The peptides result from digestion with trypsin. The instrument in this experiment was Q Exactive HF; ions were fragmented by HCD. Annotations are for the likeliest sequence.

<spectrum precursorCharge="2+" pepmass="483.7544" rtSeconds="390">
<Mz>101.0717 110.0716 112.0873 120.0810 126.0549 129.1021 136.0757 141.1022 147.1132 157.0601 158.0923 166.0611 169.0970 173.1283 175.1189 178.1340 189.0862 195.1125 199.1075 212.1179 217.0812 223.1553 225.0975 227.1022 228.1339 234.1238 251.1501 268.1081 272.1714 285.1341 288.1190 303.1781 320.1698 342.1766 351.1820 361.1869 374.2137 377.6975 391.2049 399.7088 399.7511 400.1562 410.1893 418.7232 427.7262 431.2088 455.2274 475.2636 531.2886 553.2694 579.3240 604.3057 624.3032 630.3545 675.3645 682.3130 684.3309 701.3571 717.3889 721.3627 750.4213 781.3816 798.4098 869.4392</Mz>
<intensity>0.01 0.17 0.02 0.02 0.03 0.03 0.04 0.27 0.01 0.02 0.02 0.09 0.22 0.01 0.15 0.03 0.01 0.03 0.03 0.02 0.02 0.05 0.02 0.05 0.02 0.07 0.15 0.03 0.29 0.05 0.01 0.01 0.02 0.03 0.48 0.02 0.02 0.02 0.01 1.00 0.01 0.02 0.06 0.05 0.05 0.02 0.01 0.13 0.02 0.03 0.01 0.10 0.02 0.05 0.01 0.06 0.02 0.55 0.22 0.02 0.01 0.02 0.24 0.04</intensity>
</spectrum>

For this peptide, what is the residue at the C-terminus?
R, arginine.

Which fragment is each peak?
101.0717 -> immonium Q, 112.0873 -> immonium R-NH3, 141.1022 -> a2, 158.0923 -> y1-NH3, 169.0970 -> b2, 175.1189 -> y1, 195.1125 -> int. PP, 199.1075 -> int. PE-CO, 227.1022 -> int. PE, 303.1781 -> y2, 342.1766 -> y6-H2O++, 351.1820 -> y6++, 374.2137 -> y3, 399.7088 -> y7++, 475.2636 -> y4, 604.3057 -> y5, 684.3309 -> y6-NH3, 701.3571 -> y6, 781.3816 -> y7-NH3, 798.4098 -> y7, 869.4392 -> y8

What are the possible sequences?
PAPPETAQR (99%)

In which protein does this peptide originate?
Uncharacterized protein (CHLRE_06g283100v5, A8J250), residues 164 to 172.